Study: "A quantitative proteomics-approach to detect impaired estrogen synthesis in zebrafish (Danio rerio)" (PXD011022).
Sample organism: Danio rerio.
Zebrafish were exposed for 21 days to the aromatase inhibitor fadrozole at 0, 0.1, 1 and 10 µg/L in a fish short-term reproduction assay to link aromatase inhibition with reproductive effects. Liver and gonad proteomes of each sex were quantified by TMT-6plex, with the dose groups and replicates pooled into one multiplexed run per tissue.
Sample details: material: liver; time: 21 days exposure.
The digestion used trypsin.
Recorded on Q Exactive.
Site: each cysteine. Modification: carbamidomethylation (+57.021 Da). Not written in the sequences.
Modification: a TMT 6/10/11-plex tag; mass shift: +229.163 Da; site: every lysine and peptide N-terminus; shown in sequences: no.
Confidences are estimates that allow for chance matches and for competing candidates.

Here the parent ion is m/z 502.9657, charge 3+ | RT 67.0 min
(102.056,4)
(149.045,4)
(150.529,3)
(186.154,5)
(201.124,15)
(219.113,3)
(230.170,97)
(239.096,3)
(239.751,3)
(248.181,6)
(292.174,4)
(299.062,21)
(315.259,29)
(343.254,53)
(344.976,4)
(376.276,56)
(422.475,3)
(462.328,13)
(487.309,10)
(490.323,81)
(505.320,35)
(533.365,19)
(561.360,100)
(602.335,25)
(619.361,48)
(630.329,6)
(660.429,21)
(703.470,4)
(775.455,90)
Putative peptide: IFAVDINEK, probability 0.99
Modifications: only the fixed ones | Calculated monoisotopic mass: 1505.8859 Da | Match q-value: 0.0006 | Residues the ladder does not order: none
Peak labels: 102.06: imm. E, 219.11: internal FA, 230.17: tag ion, 315.26: a1+, 343.25: b1+, 376.28: y1+, 462.33: a2+, 487.31: y2-H2O+, 490.32: b2+, 505.32: y2+, 533.37: a3+, 561.36: b3+, 602.34: y3-NH3+, 619.36: y3+, 660.43: b4+, 775.46: b5+